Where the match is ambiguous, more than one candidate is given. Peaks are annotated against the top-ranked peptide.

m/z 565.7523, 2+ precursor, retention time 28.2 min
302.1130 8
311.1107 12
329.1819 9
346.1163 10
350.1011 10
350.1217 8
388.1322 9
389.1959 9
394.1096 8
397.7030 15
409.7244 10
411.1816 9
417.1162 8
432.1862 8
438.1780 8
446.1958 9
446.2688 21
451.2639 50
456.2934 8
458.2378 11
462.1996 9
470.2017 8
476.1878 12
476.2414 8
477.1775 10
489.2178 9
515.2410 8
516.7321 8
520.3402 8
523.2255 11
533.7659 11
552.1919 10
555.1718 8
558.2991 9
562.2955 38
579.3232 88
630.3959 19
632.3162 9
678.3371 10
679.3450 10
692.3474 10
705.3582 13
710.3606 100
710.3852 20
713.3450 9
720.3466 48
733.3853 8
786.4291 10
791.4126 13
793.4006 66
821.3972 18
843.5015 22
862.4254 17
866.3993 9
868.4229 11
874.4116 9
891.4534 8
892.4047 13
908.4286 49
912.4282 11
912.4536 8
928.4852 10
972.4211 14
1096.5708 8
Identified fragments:
ion	m/z
y5	710.3606
y4	579.3232
y6-CH4SO	793.4006
y3	451.2639
y7-CH4SO	908.4286
y4-NH3	562.2955
y7	972.4211
internal SDM(+15.99)	350.1011
internal DM(+15.99)M	394.1096
Likeliest peptide: ASDM(+15.99)MQYLR - 0.98
Formula: C46H75N13O16S2
Calculated mass: 1129.4896 Da
Precursor error: +0.4 ppm
Matched intensity: 40%
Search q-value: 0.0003
Order not fixed by the main ion series: A1-S2, D3-M4, Y7-R9

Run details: enzyme=trypsin. Recorded on timsTOF Pro.